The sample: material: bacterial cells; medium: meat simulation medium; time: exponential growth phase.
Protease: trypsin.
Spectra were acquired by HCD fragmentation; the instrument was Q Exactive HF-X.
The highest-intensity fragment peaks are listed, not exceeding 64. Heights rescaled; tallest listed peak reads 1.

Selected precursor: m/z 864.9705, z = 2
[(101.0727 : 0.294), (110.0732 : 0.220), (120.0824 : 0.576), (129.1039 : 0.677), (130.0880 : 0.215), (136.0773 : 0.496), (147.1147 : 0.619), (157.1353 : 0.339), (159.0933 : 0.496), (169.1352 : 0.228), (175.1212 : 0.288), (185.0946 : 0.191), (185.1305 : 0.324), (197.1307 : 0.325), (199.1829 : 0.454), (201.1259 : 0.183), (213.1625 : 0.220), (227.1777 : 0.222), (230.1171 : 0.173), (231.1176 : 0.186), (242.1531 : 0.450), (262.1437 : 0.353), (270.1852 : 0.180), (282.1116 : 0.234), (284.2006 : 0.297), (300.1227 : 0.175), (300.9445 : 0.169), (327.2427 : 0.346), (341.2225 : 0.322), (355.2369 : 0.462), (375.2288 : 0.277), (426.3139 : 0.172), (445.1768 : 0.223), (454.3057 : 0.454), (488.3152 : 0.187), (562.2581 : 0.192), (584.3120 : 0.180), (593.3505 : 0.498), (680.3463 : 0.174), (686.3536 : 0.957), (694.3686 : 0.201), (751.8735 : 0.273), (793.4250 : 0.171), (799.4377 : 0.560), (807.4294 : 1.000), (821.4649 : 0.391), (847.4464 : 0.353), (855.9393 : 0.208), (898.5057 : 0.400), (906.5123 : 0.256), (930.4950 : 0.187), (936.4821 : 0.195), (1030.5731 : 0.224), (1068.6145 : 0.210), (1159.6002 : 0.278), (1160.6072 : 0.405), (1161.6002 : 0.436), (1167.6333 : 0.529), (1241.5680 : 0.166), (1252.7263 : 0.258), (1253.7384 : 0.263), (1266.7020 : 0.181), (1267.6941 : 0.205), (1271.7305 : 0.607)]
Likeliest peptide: LIDTEVQHLAFWEK
Match probability: 90%
Modified residues: none | Mass error: +22.1 ppm | Explained intensity: 28%
What each peak is: 101.0727 Q immonium, 110.0732 H immonium, 120.0824 F immonium, 129.1039 y1-18, 130.0880 y1-17, 147.1147 y1, 159.0933 W immonium, 199.1829 a2, 227.1777 b2, 680.3463 y5, 694.3686 y11^2, 751.8735 y12^2, 793.4250 y6, 799.4377 b7, 855.9393 parent-18^2, 930.4950 y7, 936.4821 b8, 1267.6941 b11